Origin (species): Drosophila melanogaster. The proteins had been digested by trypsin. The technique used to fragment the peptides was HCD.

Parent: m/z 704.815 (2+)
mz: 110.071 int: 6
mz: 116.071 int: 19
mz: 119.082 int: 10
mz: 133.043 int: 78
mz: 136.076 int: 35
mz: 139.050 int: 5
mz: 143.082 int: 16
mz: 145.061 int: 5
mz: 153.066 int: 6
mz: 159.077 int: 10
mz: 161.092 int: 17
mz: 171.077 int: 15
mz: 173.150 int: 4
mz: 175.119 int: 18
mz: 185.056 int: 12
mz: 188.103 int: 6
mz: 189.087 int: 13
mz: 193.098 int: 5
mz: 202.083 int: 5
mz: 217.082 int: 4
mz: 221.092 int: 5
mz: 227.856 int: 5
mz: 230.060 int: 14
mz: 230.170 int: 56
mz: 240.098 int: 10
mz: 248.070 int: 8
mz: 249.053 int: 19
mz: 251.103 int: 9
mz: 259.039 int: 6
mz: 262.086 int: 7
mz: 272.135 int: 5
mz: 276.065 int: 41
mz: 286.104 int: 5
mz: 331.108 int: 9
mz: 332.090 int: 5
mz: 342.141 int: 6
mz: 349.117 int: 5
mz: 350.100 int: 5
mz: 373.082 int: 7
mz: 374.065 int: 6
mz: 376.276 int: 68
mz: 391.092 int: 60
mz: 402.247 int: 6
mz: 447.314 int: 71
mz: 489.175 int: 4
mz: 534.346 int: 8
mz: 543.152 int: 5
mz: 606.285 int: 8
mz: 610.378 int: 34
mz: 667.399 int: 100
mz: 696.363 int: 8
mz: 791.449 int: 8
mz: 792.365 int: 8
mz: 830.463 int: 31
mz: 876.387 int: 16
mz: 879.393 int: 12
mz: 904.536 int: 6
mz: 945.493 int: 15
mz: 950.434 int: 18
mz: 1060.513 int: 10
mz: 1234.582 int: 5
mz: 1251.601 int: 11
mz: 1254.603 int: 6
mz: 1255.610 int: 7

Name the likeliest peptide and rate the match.
STC(+57.02)DDYGYAK(+229.16) [0.99]

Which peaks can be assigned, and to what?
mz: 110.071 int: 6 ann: unknown
mz: 116.071 int: 19 ann: unknown
mz: 119.082 int: 10 ann: unknown
mz: 133.043 int: 78 ann: immonium C(cam)
mz: 136.076 int: 35 ann: immonium Y
mz: 139.050 int: 5 ann: unknown
mz: 143.082 int: 16 ann: unknown
mz: 145.061 int: 5 ann: unknown
mz: 153.066 int: 6 ann: unknown
mz: 159.077 int: 10 ann: unknown
mz: 161.092 int: 17 ann: a2
mz: 171.077 int: 15 ann: b2-H2O
mz: 173.150 int: 4 ann: unknown
mz: 175.119 int: 18 ann: unknown
mz: 185.056 int: 12 ann: unknown
mz: 188.103 int: 6 ann: unknown
mz: 189.087 int: 13 ann: b2
mz: 193.098 int: 5 ann: internal YG-CO
mz: 202.083 int: 5 ann: unknown
mz: 217.082 int: 4 ann: unknown
mz: 221.092 int: 5 ann: internal YG
mz: 227.856 int: 5 ann: unknown
mz: 230.060 int: 14 ann: unknown
mz: 230.170 int: 56 ann: intact tag
mz: 240.098 int: 10 ann: unknown
mz: 248.070 int: 8 ann: internal C(+57.02)D-CO
mz: 249.053 int: 19 ann: unknown
mz: 251.103 int: 9 ann: unknown
mz: 259.039 int: 6 ann: unknown
mz: 262.086 int: 7 ann: internal TC(+57.02)
mz: 272.135 int: 5 ann: unknown
mz: 276.065 int: 41 ann: internal C(+57.02)D
mz: 286.104 int: 5 ann: unknown
mz: 331.108 int: 9 ann: b3-H2O
mz: 332.090 int: 5 ann: unknown
mz: 342.141 int: 6 ann: unknown
mz: 349.117 int: 5 ann: b3
mz: 350.100 int: 5 ann: unknown
mz: 373.082 int: 7 ann: unknown
mz: 374.065 int: 6 ann: unknown
mz: 376.276 int: 68 ann: y1
mz: 391.092 int: 60 ann: internal C(+57.02)DD
mz: 402.247 int: 6 ann: unknown
mz: 447.314 int: 71 ann: y2
mz: 489.175 int: 4 ann: unknown
mz: 534.346 int: 8 ann: unknown
mz: 543.152 int: 5 ann: unknown
mz: 606.285 int: 8 ann: unknown
mz: 610.378 int: 34 ann: y3
mz: 667.399 int: 100 ann: y4
mz: 696.363 int: 8 ann: unknown
mz: 791.449 int: 8 ann: unknown
mz: 792.365 int: 8 ann: unknown
mz: 830.463 int: 31 ann: y5
mz: 876.387 int: 16 ann: unknown
mz: 879.393 int: 12 ann: unknown
mz: 904.536 int: 6 ann: unknown
mz: 945.493 int: 15 ann: y6
mz: 950.434 int: 18 ann: unknown
mz: 1060.513 int: 10 ann: y7
mz: 1234.582 int: 5 ann: unknown
mz: 1251.601 int: 11 ann: unknown
mz: 1254.603 int: 6 ann: unknown
mz: 1255.610 int: 7 ann: unknown